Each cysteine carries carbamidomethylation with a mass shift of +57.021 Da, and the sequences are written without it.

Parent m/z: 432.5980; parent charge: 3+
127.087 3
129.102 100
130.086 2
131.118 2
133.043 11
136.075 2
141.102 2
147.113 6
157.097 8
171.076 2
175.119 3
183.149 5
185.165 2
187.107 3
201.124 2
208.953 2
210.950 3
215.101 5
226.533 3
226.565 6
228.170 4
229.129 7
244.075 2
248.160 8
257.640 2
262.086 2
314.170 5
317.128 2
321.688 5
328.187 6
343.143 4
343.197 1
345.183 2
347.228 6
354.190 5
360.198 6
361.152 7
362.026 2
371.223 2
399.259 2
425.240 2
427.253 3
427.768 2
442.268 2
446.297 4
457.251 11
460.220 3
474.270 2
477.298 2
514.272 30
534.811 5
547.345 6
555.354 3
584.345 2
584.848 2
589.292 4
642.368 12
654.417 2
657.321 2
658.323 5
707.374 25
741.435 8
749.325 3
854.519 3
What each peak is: y1 (175.12), y4 (360.20), y5 (457.25), y5++ (229.13), y6 (514.27), y6++ (257.64), y7 (642.37), y7++ (321.69), y8 (741.44), y8++ (371.22), y9 (854.52), y9++ (427.77), y10++ (477.30), y11++ (534.81), y12++ (584.35), b2 (228.17), b3 (343.20), b4 (442.27), b5 (555.35), b6 (654.42), b4-NH3 (425.24), int. VDV (314.17), int. DVI (328.19), int. VDVI (427.25), y12++ M+1 (584.85)
Interpretation: KVDVIVKGPGAGR (0.99)
Mods: none; Cleavages seen: 10 of 12; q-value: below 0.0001; Source protein: Small ribosomal subunit protein uS11 (rpsK, H9UD71); Protein positions: 81-93; Species: Fervidobacterium pennivorans
Likely interfering peptide: GVCTVVTK [z=2] - y1 (147.11), b2 (157.10), y2 (248.16), b3 (317.13), y3 (347.23), y4 (446.30), y5 (547.35), y6 (707.37)

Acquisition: The sample originates from Fervidobacterium pennivorans DSM 9078. Sample conditions: strain: DSM 9078; genome: CP003260. Proteins were subjected to digestion with trypsin. The instrument in this experiment was Orbitrap Exploris 480.